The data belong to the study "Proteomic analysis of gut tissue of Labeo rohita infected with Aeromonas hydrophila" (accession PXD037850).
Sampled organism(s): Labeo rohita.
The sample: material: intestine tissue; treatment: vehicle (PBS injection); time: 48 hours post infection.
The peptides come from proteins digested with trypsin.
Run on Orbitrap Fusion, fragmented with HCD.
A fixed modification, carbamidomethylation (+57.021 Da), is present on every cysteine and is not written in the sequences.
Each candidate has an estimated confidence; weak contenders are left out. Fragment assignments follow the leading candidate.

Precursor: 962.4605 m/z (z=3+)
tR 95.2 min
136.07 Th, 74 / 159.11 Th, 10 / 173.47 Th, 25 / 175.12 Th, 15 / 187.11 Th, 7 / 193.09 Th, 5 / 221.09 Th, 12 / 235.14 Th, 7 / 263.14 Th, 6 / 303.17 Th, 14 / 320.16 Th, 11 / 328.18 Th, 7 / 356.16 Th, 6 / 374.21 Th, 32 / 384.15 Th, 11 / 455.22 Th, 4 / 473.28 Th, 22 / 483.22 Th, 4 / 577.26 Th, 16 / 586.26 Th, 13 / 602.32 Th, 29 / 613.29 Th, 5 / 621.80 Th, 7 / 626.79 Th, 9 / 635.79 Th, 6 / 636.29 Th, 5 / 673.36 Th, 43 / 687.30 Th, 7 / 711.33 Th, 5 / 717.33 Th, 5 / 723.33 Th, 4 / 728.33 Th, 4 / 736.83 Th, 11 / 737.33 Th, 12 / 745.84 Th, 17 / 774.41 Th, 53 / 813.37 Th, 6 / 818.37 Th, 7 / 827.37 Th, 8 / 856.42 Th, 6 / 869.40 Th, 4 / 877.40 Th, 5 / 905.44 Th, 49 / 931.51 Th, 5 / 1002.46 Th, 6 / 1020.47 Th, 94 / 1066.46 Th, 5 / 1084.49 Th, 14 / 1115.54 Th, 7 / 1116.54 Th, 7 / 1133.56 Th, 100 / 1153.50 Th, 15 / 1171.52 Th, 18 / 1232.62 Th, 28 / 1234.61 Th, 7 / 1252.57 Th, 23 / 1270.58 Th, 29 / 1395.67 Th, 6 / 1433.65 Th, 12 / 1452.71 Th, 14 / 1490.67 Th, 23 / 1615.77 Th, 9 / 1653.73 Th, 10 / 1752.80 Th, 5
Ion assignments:
ion	m/z
y10	1133.56
y9	1020.47
immonium Y	136.07
y7	774.41
y8	905.44
y6	673.36
y3	374.21
b12	1270.58
y5	602.32
y11	1232.62
b12-18	1252.57
b14	1490.67
y4	473.28
b11	1171.52
b14^2	745.84
b11-18^2	577.26
y1	175.12
b11-18	1153.50
y2	303.17
b10	1084.49
y13	1452.71
b11^2	586.26
internal YG	221.09
b14-17^2	737.33
b13	1433.65
b14-18^2	736.83
internal YGY	384.15
internal VYG	320.16
b15	1653.73
a2	159.11
b12-18^2	626.79
y14	1615.77
b15^2	827.37
internal VY-28	235.14
y10-17	1116.54
internal VLD	328.18
b15-18^2	818.37
b2	187.11
y10-18	1115.54
y12	1395.67
b12^2	635.79
y9-18	1002.46
internal VY	263.14
internal YG-28	193.09
b10-18	1066.46
b16	1752.80
b13^2	717.33
internal VYGY	483.22
b8	869.40
What it could be:
  SVDELTHSTNSVYGYVLDMTAEVAQR	99%
Chemical formula: C123H193N33O45S
Monoisotopic mass: 2884.3549 Da
Precursor mass error: +1.7 ppm
Matched intensity: 90%
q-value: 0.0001
Protein: Fibrinogen beta chain (H4Q32_005524, A0ABQ8N0V5)
Location: 125-150
Organism: Labeo rohita
Order taken from the database: S1-V2, D3-S8, T9-N10